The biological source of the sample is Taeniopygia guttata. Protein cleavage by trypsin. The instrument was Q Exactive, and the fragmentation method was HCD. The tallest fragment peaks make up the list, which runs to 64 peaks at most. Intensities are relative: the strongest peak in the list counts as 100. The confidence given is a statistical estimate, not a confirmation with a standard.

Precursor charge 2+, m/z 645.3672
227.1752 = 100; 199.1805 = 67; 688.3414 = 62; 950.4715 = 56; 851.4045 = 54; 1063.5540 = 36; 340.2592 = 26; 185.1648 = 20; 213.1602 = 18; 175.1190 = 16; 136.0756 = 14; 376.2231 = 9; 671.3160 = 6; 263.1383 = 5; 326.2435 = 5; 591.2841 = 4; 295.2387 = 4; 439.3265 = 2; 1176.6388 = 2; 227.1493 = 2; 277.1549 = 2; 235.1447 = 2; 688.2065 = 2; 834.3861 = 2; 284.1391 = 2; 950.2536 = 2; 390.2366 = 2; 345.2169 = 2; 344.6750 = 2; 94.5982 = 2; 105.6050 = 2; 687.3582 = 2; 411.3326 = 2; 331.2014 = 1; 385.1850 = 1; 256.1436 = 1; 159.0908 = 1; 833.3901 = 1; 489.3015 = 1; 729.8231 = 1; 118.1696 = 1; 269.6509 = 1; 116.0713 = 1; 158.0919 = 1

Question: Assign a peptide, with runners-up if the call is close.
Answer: LLIVYPWTQ[+0.9840]R (0.95)

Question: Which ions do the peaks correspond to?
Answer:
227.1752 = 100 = b2+; 199.1805 = 67 = a2+; 688.3414 = 62 = y5+; 950.4715 = 56 = y7+; 851.4045 = 54 = y6+; 1063.5540 = 36 = y8+; 340.2592 = 26 = b3+; 185.1648 = 20 = internal-IV-CO; 213.1602 = 18 = internal-IV; 175.1190 = 16 = y1+; 136.0756 = 14 = Imm-Y; 376.2231 = 9 = internal-IVY; 671.3160 = 6 = y5-NH3+; 263.1383 = 5 = internal-VY; 326.2435 = 5 = internal-LIV; 591.2841 = 4 = y4+; 295.2387 = 4 = unassigned; 439.3265 = 2 = b4+; 1176.6388 = 2 = y9+; 227.1493 = 2 = unassigned; 277.1549 = 2 = unassigned; 235.1447 = 2 = internal-VY-CO; 688.2065 = 2 = unassigned; 834.3861 = 2 = unassigned; 284.1391 = 2 = internal-PW; 950.2536 = 2 = unassigned; 390.2366 = 2 = unassigned; 345.2169 = 2 = unassigned; 344.6750 = 2 = y5++; 94.5982 = 2 = unassigned; 105.6050 = 2 = unassigned; 687.3582 = 2 = unassigned; 411.3326 = 2 = a4+; 331.2014 = 1 = unassigned; 385.1850 = 1 = internal-PWT; 256.1436 = 1 = internal-PW-CO; 159.0908 = 1 = Imm-W; 833.3901 = 1 = y6-H2O+; 489.3015 = 1 = unassigned; 729.8231 = 1 = unassigned; 118.1696 = 1 = unassigned; 269.6509 = 1 = unassigned; 116.0713 = 1 = unassigned; 158.0919 = 1 = y1-NH3+

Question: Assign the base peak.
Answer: The ion b2+ accounts for m/z 227.1752: the first 2 residues (LL), charge 1+.

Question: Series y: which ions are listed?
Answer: y1, y4, y5, y6, y7, y8 and y9.

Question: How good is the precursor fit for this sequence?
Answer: By calculation the m/z is 645.3663, which means an error of +1.5 ppm.